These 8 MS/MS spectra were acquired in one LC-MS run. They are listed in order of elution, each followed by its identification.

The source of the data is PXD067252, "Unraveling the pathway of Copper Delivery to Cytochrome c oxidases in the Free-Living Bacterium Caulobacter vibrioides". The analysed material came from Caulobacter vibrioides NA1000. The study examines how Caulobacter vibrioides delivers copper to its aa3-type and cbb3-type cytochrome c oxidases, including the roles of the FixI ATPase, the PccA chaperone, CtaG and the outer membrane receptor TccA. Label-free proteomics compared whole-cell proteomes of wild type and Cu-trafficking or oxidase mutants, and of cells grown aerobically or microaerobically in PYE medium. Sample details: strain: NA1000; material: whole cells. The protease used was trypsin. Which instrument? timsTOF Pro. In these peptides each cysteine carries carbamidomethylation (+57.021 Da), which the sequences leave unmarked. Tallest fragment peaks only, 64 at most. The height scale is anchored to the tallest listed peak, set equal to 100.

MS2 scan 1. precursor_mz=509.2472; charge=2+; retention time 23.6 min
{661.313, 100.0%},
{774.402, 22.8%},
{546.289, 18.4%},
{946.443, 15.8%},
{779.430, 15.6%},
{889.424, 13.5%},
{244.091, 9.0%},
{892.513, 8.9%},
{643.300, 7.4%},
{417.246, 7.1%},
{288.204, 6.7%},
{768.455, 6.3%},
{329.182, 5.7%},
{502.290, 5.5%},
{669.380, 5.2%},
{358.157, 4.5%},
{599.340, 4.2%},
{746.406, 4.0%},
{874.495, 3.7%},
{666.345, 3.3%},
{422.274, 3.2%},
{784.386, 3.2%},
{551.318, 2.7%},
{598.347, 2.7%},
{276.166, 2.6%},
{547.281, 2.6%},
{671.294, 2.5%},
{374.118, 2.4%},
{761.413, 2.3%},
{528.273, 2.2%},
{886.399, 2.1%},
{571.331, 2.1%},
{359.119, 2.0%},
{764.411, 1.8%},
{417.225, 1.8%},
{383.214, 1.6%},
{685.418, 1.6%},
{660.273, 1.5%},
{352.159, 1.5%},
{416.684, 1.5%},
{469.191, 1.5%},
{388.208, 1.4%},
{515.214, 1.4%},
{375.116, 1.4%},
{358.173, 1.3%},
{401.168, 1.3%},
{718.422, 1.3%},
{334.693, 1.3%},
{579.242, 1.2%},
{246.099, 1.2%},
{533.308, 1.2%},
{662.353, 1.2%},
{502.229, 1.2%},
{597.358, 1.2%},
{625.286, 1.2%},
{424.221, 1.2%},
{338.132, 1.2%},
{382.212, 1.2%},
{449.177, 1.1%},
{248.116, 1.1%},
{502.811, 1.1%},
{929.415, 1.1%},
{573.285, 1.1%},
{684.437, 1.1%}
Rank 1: AGDIDEELR (high, 99%)
Labelled peaks: b3+ = 244.091 | y2+ = 288.204 | DEE internal = 374.118 | GDID internal = 401.168 | y3+ = 417.246 | y4-H2O+ = 528.273 | y4+ = 546.289 | y5-H2O+ = 643.300 | y5+ = 661.313 | y6+ = 774.402 | y7+ = 889.424 | y8-NH3+ = 929.415 | y8+ = 946.443

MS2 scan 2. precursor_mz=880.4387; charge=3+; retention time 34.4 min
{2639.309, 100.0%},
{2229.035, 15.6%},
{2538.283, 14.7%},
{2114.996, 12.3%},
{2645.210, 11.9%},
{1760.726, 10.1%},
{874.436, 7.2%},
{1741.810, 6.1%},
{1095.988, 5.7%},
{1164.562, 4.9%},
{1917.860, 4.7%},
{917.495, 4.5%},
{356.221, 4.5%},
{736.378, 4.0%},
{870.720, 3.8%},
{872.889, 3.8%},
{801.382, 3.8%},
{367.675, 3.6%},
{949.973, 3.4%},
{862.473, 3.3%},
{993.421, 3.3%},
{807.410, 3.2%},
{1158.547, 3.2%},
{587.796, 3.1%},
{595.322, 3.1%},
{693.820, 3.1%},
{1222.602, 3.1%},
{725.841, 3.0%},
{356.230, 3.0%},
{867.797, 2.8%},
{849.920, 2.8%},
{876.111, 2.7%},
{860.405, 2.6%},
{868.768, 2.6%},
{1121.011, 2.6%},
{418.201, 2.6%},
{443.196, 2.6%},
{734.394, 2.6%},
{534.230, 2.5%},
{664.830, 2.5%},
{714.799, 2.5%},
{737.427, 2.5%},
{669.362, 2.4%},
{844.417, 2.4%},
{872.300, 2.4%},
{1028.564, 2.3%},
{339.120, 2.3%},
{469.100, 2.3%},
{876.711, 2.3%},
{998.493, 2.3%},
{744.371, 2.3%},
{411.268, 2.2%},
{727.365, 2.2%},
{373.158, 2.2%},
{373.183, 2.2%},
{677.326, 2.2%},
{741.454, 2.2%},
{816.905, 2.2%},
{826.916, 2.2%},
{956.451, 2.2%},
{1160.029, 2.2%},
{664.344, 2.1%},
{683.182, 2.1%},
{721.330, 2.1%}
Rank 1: TPIVNGCEFRPGLAVSSAHIDNER (fairly high, 90%)
Labelled peaks: b4+ = 411.268 | y3+ = 418.201 | b10++ = 587.796 | b12++ = 664.830 | b16++ = 849.920 | precursor-H2O+++ = 874.436 | y21++ = 1164.562 | y19+ = 2114.996 | y20+ = 2229.035 | y23+ = 2538.283 | precursor+ = 2639.309

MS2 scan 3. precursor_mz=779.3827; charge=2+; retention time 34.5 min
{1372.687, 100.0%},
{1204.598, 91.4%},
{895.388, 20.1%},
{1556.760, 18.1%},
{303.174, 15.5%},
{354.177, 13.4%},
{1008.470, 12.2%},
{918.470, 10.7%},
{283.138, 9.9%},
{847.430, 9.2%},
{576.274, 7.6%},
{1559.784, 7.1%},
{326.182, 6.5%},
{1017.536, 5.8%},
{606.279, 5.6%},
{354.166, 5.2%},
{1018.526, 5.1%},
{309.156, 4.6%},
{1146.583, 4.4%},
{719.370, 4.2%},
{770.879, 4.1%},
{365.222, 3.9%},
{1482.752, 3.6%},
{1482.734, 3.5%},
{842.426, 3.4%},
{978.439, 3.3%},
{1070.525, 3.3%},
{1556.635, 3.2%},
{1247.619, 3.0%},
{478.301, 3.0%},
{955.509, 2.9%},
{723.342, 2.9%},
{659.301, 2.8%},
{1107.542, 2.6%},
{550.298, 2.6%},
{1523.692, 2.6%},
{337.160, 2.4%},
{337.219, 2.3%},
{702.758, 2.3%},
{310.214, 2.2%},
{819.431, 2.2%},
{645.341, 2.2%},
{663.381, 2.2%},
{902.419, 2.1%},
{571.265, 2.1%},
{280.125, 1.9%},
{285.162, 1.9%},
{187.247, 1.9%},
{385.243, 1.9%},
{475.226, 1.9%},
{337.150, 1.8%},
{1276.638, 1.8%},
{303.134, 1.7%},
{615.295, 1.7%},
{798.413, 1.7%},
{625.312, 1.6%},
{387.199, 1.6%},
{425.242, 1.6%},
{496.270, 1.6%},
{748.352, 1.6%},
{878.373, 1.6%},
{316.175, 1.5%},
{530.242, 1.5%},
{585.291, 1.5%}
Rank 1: GQPAPVLDGFTGDQR (high, 99%)
Labelled peaks: b3+ = 283.138 | y2+ = 303.174 | PVL internal = 310.214 | a4+ = 326.182 | b4-NH3+ = 337.150 | b4+ = 354.177 | PVLD internal = 425.242 | y4+ = 475.226 | PAPVL internal = 478.301 | b6+ = 550.298 | y5+ = 576.274 | b7+ = 663.381 | y6+ = 723.342 | precursor-NH3++ = 770.879 | y8+ = 895.388 | y9+ = 1008.470 | y10+ = 1107.542 | y11+ = 1204.598 | y13+ = 1372.687 | y14-H2O+ = 1482.734

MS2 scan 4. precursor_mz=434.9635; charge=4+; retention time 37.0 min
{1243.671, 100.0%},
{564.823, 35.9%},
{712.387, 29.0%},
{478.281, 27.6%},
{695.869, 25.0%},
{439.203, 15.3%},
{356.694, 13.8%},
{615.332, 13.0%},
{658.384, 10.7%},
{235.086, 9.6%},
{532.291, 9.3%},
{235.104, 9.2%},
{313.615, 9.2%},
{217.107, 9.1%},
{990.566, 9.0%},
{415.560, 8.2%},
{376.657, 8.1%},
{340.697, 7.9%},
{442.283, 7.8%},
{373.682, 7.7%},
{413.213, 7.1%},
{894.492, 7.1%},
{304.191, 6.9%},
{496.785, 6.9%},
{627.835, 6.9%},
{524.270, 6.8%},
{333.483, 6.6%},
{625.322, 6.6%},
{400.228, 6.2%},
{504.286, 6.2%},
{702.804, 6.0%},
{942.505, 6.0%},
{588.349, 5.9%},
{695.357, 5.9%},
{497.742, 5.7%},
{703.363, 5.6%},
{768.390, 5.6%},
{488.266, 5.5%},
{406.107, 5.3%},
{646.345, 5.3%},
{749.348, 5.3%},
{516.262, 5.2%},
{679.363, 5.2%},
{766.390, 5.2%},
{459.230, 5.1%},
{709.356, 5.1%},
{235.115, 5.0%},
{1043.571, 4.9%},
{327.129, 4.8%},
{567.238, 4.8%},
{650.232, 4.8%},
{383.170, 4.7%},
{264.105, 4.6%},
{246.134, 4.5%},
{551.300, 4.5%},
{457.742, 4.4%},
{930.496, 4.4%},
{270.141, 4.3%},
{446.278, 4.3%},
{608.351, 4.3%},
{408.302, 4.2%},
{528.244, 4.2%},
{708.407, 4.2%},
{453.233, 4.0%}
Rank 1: GECFDFLRPHGFVR (fairly high, 90%)
Labelled peaks: y6++ = 356.694 | y4+ = 478.281 | y9++ = 564.823 | y5+ = 615.332 | y6-NH3+ = 695.357 | y11++ = 695.869 | y6+ = 712.387 | y10+ = 1243.671

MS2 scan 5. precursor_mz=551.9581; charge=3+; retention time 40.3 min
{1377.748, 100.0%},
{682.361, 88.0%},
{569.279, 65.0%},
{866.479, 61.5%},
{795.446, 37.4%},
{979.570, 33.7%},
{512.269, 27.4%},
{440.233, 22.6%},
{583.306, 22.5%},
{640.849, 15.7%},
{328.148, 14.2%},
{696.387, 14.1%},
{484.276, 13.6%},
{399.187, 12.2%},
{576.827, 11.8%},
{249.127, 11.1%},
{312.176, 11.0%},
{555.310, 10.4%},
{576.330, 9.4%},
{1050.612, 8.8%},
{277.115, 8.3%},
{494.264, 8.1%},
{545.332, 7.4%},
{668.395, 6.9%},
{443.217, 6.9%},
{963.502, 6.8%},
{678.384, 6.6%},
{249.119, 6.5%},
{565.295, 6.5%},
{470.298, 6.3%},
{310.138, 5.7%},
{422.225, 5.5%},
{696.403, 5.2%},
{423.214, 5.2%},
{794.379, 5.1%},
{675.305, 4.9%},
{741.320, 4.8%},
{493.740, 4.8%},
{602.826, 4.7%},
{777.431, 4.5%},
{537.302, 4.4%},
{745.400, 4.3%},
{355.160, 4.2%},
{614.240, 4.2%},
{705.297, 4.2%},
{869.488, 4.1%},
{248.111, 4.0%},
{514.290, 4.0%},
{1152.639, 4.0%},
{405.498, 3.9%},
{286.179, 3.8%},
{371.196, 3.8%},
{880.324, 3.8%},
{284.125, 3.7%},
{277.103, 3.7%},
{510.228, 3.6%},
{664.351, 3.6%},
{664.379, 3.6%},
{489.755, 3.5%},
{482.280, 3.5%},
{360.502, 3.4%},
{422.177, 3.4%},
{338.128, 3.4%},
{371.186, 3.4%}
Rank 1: FEPETALALIEQHR (high, 99%)
Labelled peaks: a2+ = 249.127 | b2+ = 277.115 | PET-H2O internal = 310.138 | y2+ = 312.176 | PET internal = 328.148 | PETA internal = 399.187 | y3-H2O+ = 422.225 | y3-NH3+ = 423.214 | y3+ = 440.233 | LIEQ internal = 484.276 | PETAL internal = 512.269 | y4+ = 569.279 | y10++ = 576.330 | y10++ isotope = 576.827 | PETALA internal = 583.306 | y11++ = 640.849 | y5-H2O+ = 664.351 | b6+ = 675.305 | y5+ = 682.361 | y6-H2O+ = 777.431 | y6+ = 795.446 | y7+ = 866.479 | y8+ = 979.570 | y9+ = 1050.612 | y12+ = 1377.748

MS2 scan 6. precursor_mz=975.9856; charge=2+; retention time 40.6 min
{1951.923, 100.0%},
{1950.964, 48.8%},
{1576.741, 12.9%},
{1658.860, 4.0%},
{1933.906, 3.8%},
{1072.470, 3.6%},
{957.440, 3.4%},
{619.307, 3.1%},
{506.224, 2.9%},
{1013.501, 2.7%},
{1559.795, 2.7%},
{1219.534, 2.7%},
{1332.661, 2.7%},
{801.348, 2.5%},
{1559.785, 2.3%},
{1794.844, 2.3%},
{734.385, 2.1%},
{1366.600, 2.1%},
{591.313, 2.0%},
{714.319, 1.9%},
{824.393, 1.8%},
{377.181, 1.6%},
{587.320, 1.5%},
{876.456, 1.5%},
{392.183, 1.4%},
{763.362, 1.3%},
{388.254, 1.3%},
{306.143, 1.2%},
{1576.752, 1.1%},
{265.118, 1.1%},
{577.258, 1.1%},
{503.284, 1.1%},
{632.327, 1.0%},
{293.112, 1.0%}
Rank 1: YEVNIGYVHLMEDAGLK (fairly high, 90%)
Labelled peaks: a2+ = 265.118 | b2+ = 293.112 | y4+ = 388.254 | b3+ = 392.183 | y5+ = 503.284 | b4+ = 506.224 | a5+ = 591.313 | b5+ = 619.307 | y6+ = 632.327 | y7+ = 763.362 | y8+ = 876.456 | y9+ = 1013.501 | y12+ = 1332.661 | y14+ = 1559.785 | y15+ = 1658.860 | precursor+ = 1950.964
Probable second peptide in the scan: ASFAPLFFDGVSHDESAR (2+, m/z 976.96): b3+ = 306.143 | b4+ = 377.181 | y5+ = 577.258 | b6+ = 587.320 | y6+ = 714.319 | b7+ = 734.385 | y7+ = 801.348 | y9+ = 957.440 | y10+ = 1072.470 | y11+ = 1219.534 | y12+ = 1366.600 | y14+ = 1576.741 | y16+ = 1794.844

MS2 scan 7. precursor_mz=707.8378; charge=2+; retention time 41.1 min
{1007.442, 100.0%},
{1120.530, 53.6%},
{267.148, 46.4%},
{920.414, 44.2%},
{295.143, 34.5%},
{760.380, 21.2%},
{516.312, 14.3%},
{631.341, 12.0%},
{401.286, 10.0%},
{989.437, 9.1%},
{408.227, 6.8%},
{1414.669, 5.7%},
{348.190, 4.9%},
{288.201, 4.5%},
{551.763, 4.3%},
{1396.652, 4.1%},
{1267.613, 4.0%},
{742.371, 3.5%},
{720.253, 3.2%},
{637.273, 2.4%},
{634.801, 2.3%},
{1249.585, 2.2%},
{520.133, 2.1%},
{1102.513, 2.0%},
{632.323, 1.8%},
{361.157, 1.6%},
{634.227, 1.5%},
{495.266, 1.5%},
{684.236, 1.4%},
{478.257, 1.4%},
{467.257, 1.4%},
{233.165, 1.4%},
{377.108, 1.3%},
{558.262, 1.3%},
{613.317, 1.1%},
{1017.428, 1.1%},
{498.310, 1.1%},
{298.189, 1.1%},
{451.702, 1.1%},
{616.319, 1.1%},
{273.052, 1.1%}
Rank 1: FFLSCEDDLLR (high, 99%)
Labelled peaks: a2+ = 267.148 | y2+ = 288.201 | b2+ = 295.143 | FLS internal = 348.190 | SCE internal = 377.108 | y3+ = 401.286 | b3+ = 408.227 | y7-H2O++ = 451.702 | b4+ = 495.266 | y4+ = 516.312 | CEDD internal = 520.133 | y9-H2O++ = 551.763 | y5+ = 631.341 | b5-H2O+ = 637.273 | y6-H2O+ = 742.371 | y6+ = 760.380 | y7+ = 920.414 | y8-H2O+ = 989.437 | y8+ = 1007.442 | y9-H2O+ = 1102.513 | y9+ = 1120.530 | y10-H2O+ = 1249.585 | precursor+ = 1414.669

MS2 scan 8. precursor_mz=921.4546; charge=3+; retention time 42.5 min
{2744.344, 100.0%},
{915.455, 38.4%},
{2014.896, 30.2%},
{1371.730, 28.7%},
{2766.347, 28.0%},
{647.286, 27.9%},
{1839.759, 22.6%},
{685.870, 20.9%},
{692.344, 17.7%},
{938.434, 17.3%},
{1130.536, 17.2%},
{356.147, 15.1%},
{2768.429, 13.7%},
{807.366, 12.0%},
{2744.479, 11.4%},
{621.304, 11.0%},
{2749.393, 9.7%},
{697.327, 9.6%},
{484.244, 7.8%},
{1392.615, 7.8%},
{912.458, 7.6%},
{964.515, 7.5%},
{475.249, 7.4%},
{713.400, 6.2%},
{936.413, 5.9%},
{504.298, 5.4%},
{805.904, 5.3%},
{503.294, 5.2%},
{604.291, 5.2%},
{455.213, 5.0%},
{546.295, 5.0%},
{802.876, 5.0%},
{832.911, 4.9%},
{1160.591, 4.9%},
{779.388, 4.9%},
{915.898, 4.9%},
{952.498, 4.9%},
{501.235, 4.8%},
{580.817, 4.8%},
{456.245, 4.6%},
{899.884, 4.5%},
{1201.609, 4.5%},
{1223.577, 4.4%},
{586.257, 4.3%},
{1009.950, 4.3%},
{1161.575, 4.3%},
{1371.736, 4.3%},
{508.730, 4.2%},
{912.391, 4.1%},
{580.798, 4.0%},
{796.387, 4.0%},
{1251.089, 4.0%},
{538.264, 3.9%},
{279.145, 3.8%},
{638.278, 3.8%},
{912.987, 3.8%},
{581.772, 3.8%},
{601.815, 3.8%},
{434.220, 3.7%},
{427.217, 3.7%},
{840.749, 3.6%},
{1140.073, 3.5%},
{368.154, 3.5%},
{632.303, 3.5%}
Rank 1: QQQVHWMPEEVPLGEDLKDWAVK (fairly high, 90%)
Labelled peaks: PEE internal = 356.147 | b3-NH3+ = 368.154 | PEEV internal = 455.213 | b4+ = 484.244 | y4+ = 503.294 | y10++ = 580.798 | b5-NH3+ = 604.291 | b5+ = 621.304 | b10-H2O++ = 638.278 | b10++ = 647.286 | y12++ = 685.870 | y16++ = 912.987 | precursor-H2O+++ = 915.455 | b7+ = 938.434 | b19++ = 1130.536 | y19++ = 1140.073 | y10+ = 1160.591 | b20++ = 1223.577 | b11+ = 1392.615